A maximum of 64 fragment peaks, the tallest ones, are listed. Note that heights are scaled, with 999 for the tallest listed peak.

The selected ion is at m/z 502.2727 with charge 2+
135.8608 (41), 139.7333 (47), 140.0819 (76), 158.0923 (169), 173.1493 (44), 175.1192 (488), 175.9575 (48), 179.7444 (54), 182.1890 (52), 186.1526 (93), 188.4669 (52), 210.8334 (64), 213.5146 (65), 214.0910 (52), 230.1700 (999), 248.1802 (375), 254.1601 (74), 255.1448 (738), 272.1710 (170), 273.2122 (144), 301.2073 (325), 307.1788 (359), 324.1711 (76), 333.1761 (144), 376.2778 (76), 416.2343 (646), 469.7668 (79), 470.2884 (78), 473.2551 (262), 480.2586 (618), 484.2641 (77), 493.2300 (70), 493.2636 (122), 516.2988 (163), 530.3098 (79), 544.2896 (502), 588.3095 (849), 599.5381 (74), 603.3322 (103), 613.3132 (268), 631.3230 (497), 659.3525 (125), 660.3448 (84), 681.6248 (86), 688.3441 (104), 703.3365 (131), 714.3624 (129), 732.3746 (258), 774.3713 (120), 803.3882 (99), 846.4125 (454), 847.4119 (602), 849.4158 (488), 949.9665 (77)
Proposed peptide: [+229.1629]-ADGASTPR
Confidence: high, 99%
Error: +1.1 ppm
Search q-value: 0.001
Species: Homo sapiens
Order taken from the database: none
Fragment assignments: 158.0923: y_1-NH3+, 175.1192: y_1+, 230.1700: cleaved tag, 254.1601: y_2-H2O+, 255.1448: y_2-NH3+, 272.1710: y_2+, 273.2122: a_1+, 301.2073: b_1+, 416.2343: b_2+, 473.2551: b_3+, 493.2636: precursor-H2O++, 516.2988: a_4+, 544.2896: b_4+, 588.3095: y_6+, 603.3322: a_5+, 613.3132: b_5-H2O+, 631.3230: b_5+, 703.3365: y_7+, 714.3624: b_6-H2O+, 732.3746: b_6+

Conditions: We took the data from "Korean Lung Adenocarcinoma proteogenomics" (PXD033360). The sample derives from Homo sapiens. Cryo-pulverized tissue lysed in 8 M urea, reduced, alkylated, LysC/trypsin digested, TMT 10-plex labelled, high-pH reversed-phase fractionated (24 fractions), nanoLC C18 50 cm, 180 min gradient, Q Exactive DDA HCD. Sample details: material: lung tissue; clinical group: never-smoker lung adenocarcinoma without EGFR or ALK alteration; extract: tryptic peptides, high-pH reversed-phase fraction, global proteome; fraction: 12. The digesting enzyme was trypsin. The measurements used Q Exactive as the mass spectrometer and HCD for fragmentation.